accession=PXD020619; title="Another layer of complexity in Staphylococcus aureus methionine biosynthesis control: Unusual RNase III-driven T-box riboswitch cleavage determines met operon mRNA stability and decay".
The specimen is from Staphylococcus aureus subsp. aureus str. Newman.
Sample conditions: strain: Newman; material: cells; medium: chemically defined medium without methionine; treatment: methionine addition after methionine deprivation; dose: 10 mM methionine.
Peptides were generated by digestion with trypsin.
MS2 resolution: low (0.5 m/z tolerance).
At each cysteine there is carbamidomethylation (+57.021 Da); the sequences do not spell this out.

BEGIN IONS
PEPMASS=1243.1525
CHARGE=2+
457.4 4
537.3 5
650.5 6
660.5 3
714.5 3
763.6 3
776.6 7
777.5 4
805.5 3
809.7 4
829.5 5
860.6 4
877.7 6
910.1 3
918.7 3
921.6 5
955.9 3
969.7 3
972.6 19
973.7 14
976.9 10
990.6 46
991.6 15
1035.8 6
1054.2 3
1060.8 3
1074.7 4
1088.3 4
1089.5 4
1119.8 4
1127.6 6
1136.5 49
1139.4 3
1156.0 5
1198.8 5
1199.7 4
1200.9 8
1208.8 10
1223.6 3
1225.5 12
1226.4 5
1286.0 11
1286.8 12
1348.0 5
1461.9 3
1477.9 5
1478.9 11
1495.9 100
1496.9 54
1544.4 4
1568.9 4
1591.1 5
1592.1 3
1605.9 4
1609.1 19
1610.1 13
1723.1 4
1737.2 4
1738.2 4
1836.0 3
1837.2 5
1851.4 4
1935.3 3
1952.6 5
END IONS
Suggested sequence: VDGYVTNKLPLSYNGTIIDQFK
Match probability: 99%
Modifications: none | Intensity explained: 71% | Bonds covered: 12 of 21 | Source protein: Aminopeptidase PepS (pepS, A0A0H3K9D2) | Protein positions: 266-287 | Measured neutral mass: 2484.290 Da
Peak identities: 1495.9 [y13+] | 1496.9 [y13+ iso1] | 1136.5 [y20++] | 990.6 [b9+] | 1609.1 [y14+] | 972.6 [b9-H2O+] | 991.6 [b9+ iso1] | 1610.1 [y14+ iso1] | 1478.9 [y13-NH3+] | 1286.0 [y11+] | 976.9 [y17++] | 1200.9 [b11+] | 877.7 [b8+] | 1035.8 [y9+] | 650.5 [y5+] | 537.3 [y4+] | 1591.1 [y14-H2O+] | 1477.9 [y13-H2O+] | 921.6 [y8+] | 1198.8 [y10+] | 860.6 [b8-NH3+] | 1199.7 [y10+ iso1] | 1738.2 [y15+ iso1] | 1737.2 [y15+] | 1723.1 [b16+] | 1935.3 [y17-NH3+] | 763.6 [y6+] | 1836.0 [b17+]